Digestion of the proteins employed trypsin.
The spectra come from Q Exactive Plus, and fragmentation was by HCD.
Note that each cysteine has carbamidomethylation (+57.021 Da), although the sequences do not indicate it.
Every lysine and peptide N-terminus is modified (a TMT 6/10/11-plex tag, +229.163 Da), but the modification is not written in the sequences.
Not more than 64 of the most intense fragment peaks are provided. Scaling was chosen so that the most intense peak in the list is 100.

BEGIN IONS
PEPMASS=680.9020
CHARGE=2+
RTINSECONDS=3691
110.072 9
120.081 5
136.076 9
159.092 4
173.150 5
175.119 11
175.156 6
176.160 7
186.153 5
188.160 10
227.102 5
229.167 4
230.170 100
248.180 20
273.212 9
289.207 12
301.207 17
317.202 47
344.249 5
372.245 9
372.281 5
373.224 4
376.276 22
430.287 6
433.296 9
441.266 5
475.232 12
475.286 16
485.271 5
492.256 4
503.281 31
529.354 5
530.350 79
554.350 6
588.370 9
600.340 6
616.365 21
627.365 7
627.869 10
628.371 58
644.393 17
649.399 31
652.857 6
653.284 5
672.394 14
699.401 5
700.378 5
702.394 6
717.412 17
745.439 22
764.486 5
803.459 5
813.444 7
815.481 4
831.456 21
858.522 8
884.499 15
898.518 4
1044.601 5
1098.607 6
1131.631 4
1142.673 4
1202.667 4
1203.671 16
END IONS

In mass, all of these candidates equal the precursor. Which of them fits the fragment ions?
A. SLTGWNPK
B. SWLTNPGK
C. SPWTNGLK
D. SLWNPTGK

B = SWLTNPGK. Matched ions (b and y): 4 for A, 13 for B, 4 for C and 8 for D.

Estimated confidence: very strong
Fragment ions: 376.276 (y1) | 433.296 (y2) | 530.350 (y3) | 644.393 (y4) | 745.439 (y5) | 373.224 (y5++) | 858.522 (y6) | 1044.601 (y7) | 317.202 (b1) | 503.281 (b2) | 616.365 (b3) | 717.412 (b4) | 831.456 (b5) | 627.365 (y4-NH3) | 485.271 (b2-H2O) | 699.401 (b4-H2O) | 813.444 (b5-H2O) | 289.207 (a1) | 475.286 (a2) | 588.370 (a3) | 803.459 (a5) | 672.394 (precursor-NH3++) | 159.092 (immonium W) | 230.170 (whole tag)